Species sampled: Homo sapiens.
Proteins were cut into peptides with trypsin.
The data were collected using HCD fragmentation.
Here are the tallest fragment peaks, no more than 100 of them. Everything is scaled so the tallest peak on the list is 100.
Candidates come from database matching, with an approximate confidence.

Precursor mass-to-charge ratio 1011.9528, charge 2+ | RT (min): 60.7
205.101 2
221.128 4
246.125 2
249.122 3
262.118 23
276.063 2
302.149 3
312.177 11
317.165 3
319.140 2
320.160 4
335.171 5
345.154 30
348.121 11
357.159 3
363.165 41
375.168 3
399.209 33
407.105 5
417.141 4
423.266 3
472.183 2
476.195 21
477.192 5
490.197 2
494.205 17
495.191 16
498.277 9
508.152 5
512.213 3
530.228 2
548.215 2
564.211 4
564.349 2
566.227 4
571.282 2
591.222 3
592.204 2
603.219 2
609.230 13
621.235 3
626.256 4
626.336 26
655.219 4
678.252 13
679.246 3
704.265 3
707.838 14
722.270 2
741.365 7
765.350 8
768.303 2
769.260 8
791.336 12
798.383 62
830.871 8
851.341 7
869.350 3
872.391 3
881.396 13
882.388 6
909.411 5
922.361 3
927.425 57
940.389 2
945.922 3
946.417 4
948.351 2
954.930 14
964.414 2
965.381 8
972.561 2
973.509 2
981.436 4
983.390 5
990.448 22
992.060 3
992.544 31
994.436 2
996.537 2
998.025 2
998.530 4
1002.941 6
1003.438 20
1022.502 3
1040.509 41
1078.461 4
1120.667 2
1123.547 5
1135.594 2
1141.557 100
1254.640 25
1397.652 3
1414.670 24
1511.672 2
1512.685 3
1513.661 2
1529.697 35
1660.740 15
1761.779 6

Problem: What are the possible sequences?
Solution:
  [Carbamyl]-AFTMDC[Carbamidomethyl]ITLEGDQVSHR, 0.99

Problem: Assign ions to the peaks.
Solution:
- internal-FT-CO, 221.13
- internal-FT, 249.12
- b2, 262.12
- internal-DC[Carbamidomethyl], 276.06
- y2, 312.18
- a3, 335.17
- b3-H2O, 345.15
- internal-TMD, 348.12
- internal-C[Carbamidomethyl]IT-H2O, 357.16
- b3, 363.17
- internal-C[Carbamidomethyl]IT, 375.17
- y3, 399.21
- internal-MDC[Carbamidomethyl], 407.11
- b4-H2O, 476.20
- internal-DC[Carbamidomethyl]IT, 490.20
- b4, 494.21
- internal-FTMD, 495.19
- y4, 498.28
- internal-TMDC[Carbamidomethyl], 508.15
- y10^2+, 571.28
- b5-H2O, 591.22
- b5, 609.23
- y5, 626.34
- y12^2+, 707.84
- y6, 741.37
- y13^2+, 765.35
- b6, 769.26
- y7, 798.38
- y14^2+, 830.87
- y15-H2O^2+, 872.39
- y15^2+, 881.40
- y8-H2O, 909.41
- y8, 927.43
- y16-H2O^2+, 945.92
- y16-NH3^2+, 946.42
- y16^2+, 954.93
- b8-H2O, 965.38
- b8, 983.39
- parent-H2O^2+, 1002.94
- parent-NH3^2+, 1003.44
- y9-H2O, 1022.50
- y9, 1040.51
- b9-H2O, 1078.46
- y10-H2O, 1123.55
- y10, 1141.56
- y11, 1254.64
- y12-NH3, 1397.65
- y12, 1414.67
- y13-H2O, 1511.67
- y13-H2O iso1, 1512.69
- y13, 1529.70
- y14, 1660.74
- y15, 1761.78

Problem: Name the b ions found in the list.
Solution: b2, b3, b4, b5, b6 and b8.